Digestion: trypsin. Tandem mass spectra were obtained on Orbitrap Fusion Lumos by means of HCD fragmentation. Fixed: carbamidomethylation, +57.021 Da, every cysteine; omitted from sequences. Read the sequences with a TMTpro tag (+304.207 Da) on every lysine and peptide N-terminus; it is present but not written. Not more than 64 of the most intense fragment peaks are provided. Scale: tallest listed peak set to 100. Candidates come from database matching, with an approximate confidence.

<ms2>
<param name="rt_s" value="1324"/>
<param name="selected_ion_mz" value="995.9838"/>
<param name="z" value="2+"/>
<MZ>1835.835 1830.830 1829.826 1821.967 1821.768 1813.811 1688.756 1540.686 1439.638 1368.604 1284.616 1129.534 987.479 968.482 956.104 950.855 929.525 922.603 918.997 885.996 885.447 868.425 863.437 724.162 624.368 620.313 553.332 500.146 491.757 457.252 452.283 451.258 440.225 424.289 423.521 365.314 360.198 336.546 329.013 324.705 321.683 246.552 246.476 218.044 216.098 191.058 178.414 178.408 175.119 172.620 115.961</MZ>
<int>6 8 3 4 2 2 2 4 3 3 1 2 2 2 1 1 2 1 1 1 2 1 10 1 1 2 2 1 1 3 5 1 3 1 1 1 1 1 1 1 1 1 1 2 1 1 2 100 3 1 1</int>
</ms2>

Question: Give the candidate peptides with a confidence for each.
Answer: FTATCQDGVSYPGQR (prob. 0.99)

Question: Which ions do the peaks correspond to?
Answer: 863.44 y(8) | 452.28 b(1) | 440.23 y(4)-NH3 | 175.12 y(1) | 457.25 y(4) | 987.48 precursor-NH3²⁺ | 885.45 b(5) | 553.33 b(2) | 620.31 y(5) | 1284.62 b(9) | 624.37 b(3) | 424.29 a(1) | 360.20 y(3)

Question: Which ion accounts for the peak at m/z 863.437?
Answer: Ion y(8) is the peak at m/z 863.437: the last 8 residues (GVSYPGQR), charge 1+.

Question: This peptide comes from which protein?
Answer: Integrin beta-5 (ITGB5, P18084), residues 397 to 411.